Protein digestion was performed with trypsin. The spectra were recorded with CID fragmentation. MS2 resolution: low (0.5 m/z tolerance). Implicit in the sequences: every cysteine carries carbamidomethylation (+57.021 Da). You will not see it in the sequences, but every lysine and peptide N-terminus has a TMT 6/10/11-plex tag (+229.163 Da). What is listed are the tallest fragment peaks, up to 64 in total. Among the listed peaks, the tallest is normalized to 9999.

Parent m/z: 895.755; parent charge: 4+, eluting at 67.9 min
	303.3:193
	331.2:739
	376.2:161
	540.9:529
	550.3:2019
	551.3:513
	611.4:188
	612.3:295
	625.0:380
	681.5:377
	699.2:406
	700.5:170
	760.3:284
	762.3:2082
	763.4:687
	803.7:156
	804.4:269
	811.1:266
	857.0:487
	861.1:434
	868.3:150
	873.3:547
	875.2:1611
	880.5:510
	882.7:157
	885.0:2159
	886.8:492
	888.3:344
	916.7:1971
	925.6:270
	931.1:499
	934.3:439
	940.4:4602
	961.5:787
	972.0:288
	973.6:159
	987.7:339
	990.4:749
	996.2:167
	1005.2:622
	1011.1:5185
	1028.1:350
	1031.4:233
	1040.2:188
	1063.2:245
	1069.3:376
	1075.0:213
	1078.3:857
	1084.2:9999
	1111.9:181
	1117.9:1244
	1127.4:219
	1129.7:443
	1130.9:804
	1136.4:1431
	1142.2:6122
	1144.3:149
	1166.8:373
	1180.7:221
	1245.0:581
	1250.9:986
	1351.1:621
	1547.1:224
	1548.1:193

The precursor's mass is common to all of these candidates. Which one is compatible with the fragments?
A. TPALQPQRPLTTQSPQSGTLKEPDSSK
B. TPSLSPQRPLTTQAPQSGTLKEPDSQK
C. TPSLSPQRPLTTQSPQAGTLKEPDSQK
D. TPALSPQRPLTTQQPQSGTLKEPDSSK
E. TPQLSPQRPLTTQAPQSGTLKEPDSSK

Select D (TPALSPQRPLTTQQPQSGTLKEPDSSK). Matching the b and y ions to the spectrum gives 24 for A, 11 for B, 8 for C, 28 for D and 20 for E.

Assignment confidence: secure
Fragment assignments: b1 (331.2) | y1 (376.2) | b8++ (540.9) | y3 (550.3) | y3 13C (551.3) | b4 (612.3) | y7++ (625.0) | b5 (699.2) | y5 (762.3) | y5 13C (763.4) | b13++ (811.1) | b14++ (875.2) | y13++ (916.7) | b22+++ (940.4) | b16++ (987.7) | y23+++ (990.4) | b24+++ (1011.1) | b17++ (1031.4) | y26-H2O+++ or y26-NH3+++ (1078.3) | y26+++ (1084.2) | y17-H2O++ (1136.4) | b20++ (1166.8) | y19++ (1250.9)